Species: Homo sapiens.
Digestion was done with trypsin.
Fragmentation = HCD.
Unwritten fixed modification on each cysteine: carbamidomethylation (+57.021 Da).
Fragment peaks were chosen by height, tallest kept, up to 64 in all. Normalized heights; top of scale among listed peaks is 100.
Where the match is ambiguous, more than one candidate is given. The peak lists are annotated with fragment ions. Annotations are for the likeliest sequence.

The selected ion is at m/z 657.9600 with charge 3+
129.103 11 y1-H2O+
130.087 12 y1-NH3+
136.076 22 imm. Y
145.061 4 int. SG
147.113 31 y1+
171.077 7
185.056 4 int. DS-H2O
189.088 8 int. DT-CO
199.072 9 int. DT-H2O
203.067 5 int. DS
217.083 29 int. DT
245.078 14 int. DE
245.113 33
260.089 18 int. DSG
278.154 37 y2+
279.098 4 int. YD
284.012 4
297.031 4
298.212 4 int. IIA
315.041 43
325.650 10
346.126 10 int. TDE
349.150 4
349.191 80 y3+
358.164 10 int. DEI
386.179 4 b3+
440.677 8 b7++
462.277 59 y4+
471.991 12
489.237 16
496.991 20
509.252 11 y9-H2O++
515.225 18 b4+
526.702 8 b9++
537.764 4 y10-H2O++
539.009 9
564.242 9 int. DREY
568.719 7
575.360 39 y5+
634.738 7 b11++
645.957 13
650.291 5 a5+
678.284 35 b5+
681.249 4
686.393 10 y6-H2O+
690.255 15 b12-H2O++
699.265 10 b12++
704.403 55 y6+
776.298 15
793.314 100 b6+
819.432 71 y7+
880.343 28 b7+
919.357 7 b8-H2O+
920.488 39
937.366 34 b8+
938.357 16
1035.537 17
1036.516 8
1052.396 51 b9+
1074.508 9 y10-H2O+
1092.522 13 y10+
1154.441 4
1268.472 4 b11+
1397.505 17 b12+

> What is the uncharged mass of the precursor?
The calculation (m/z − 1.00728) × 3 returns 1970.858 Da.

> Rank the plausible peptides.
NDREYDSGDTDEIIAMK 0.99

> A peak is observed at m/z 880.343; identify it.
Ion: b7+. m/z: 880.343. Corresponds to the first 7 residues (NDREYDS), charge 1+.

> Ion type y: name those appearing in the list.
y1, y2, y3, y4, y5, y6, y7 and y10.